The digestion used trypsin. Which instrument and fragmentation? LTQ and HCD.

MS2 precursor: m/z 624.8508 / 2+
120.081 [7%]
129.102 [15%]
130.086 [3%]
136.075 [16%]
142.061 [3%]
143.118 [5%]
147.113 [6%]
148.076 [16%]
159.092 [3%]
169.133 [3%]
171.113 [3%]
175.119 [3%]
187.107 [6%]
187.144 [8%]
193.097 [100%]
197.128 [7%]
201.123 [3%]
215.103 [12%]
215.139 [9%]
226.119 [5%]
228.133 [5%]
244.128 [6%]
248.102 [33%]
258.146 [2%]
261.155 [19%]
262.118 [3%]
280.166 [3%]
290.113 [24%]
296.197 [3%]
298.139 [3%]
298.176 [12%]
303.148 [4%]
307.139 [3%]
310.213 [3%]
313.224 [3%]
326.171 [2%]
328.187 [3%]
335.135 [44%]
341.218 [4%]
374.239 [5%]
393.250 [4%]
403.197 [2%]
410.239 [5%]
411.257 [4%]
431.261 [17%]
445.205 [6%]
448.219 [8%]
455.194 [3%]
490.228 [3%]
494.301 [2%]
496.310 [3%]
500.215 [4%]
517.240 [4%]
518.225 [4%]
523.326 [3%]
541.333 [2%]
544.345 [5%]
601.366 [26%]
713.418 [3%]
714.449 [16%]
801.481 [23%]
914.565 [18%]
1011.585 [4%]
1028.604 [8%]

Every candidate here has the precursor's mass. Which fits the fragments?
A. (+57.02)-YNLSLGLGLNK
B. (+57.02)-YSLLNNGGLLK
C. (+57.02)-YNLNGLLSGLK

Answer: A

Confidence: 85%
Identified fragments: y1-H2O 129.102; y1-NH3 130.086; Imm-Y 136.075; LG-CO internal 143.118; y1 147.113; LG internal 171.113; a1 193.097; LS internal 201.123; NL internal 228.133; y2-NH3 244.128; SLG internal 258.146; y2 261.155; a2 307.139; b2 335.135; LGLG internal 341.218; y3 374.239; y4 431.261; b3 448.219; b4-H2O 517.240; b4-NH3 518.225; y5 544.345; y6 601.366; y7 714.449; y8 801.481; y9 914.565; y10-NH3 1011.585; y10 1028.604